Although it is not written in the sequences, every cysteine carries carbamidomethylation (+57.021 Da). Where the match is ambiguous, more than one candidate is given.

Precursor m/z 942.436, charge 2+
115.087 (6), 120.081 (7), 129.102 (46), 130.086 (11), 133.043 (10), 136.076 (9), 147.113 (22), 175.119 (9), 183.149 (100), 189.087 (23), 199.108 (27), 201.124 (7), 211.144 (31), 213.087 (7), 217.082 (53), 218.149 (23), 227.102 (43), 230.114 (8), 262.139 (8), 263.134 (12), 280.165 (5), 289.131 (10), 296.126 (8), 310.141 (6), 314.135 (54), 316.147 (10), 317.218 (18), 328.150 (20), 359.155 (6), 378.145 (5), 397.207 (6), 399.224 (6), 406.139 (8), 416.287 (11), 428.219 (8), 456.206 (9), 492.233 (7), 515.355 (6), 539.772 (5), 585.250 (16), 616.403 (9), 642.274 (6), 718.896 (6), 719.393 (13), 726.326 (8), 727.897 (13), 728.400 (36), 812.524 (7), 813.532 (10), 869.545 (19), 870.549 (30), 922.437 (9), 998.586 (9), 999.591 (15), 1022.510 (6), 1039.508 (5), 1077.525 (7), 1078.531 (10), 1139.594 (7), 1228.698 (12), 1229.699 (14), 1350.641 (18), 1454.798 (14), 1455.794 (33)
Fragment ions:
147.113,y1 +K
262.139,y2 +D
492.233,y4 +TE
726.326,y6 +SF
1350.641,y12
189.087,b2 +ST
406.139,b4 +GC
129.102,y1-18
130.086,y1-17
378.145,a4
120.081,imm. F
133.043,imm. C(cam)
Shortlist:
- STGCKPIADIDSFTEDK [fairly high]
Mods: only the fixed ones | Chemical formula: C79H126N20O31S | Matched intensity: 17% | Cleavages seen: 7 of 16 | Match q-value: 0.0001 | Protein: T-complex protein 1 subunit delta (NCU02839, Q7RV38) | Position in protein: 333-349 | Species: Neurospora crassa | Residues whose order the peaks leave open: S1-T2, G3-C4, P6-D11, S12-F13, T14-E15

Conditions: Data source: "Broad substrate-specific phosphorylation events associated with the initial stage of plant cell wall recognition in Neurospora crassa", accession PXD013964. Source species: Neurospora crassa. Experimental condition: strain: FGSC 2489; genotype: wild type; medium: Vogel's salts, pre-grown on 2% sucrose; treatment: glucomannodextrins; dose: 2 mM; time: 2 minute. The enzyme used for digestion was trypsin. Measurements were performed with Q Exactive as the instrument.